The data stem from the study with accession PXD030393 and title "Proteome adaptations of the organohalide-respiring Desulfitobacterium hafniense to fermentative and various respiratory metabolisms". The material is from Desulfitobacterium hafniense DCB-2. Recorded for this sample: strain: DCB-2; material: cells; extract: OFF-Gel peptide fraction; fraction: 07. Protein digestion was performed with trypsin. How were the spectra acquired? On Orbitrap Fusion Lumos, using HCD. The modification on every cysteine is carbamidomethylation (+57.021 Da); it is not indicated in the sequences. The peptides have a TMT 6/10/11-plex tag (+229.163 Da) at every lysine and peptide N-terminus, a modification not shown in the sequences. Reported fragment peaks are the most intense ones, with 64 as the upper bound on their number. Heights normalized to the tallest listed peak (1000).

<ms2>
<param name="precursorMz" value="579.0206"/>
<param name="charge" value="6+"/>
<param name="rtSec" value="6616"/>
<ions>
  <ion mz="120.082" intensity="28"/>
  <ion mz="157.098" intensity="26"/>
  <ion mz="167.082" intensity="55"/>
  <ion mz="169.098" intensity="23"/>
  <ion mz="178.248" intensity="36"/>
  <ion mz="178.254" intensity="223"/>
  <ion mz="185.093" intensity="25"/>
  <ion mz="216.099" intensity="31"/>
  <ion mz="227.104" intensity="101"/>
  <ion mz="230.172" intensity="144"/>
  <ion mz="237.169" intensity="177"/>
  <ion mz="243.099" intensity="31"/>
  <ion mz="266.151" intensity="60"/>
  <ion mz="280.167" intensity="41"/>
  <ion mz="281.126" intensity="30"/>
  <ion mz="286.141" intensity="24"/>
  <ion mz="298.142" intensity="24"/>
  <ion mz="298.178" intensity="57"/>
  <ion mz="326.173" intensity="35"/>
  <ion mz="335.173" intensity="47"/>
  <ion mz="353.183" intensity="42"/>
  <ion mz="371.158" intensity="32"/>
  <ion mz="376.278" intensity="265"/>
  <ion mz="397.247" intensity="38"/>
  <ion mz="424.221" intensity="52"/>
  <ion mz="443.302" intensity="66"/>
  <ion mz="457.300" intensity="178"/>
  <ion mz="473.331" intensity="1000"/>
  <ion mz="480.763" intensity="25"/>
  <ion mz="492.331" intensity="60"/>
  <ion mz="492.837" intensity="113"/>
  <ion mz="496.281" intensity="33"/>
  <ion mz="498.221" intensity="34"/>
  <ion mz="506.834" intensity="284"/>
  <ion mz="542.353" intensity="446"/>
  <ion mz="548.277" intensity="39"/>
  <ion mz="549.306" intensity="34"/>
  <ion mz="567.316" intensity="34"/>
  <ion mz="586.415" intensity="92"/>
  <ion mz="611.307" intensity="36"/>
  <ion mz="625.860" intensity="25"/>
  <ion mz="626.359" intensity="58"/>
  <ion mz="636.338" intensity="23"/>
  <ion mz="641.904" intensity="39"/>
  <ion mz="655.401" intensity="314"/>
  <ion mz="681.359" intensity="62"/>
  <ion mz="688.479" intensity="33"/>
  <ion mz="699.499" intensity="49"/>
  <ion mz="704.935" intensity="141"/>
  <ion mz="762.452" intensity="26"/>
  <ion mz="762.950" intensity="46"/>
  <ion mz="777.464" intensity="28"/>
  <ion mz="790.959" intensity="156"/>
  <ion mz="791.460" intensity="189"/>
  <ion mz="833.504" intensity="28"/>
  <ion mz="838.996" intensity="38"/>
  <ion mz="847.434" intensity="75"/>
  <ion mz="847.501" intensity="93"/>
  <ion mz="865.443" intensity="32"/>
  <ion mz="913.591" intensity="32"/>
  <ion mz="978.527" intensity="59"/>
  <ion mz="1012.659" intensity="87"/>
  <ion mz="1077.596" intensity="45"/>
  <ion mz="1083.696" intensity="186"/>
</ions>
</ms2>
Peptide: KTPGAVAPEVN[Deamidated]GLPPASITNPSLVIIPK
Est. probability: 90%
PTMs: deamidation on N11
Share of listed intensity explained: 78%
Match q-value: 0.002
Protein: 4Fe-4S ferredoxin iron-sulfur binding domain protein (Dhaf_3360, B8G2M8)
Protein positions: 196-223
Species: Desulfitobacterium hafniense
Measured neutral mass: 3468.080 Da
Order not fixed by the main ion series: K1-T2, P3-A5, P8-E9, P14-V24
Peak identities: {"y1+": 376.278, "y2+": 473.331, "y2++": 237.169, "y3+": 586.415, "y4+": 699.499, "b2+": 688.479, "b5+": 913.591, "b5++": 457.300, "b6+": 1012.659, "b6++": 506.834, "b7+": 1083.696, "b7++": 542.353, "b9++": 655.401, "b10++": 704.935, "b11++": 762.452, "b12++": 790.959, "b13++": 847.501, "b13-NH3++": 838.996, "int PS-CO": 157.098, "int PS-H2O": 167.082, "int AP": 169.098, "int PS": 185.093, "int TN": 216.099, "int PE": 227.104, "int PPA": 266.151, "int PSL-H2O": 280.167, "int N[Deamidated]GL": 286.141, "int APE": 298.142, "int PSL": 298.178, "int PEV": 326.173, "int PPAS": 353.183, "int PSLV": 397.247, "int PEVN[Deamidated]G": 498.221, "int PPASIT": 567.316, "int PEVN[Deamidated]GL": 611.307, "whole tag": 230.172, "b11++ isotope": 762.950, "b12++ isotope": 791.460}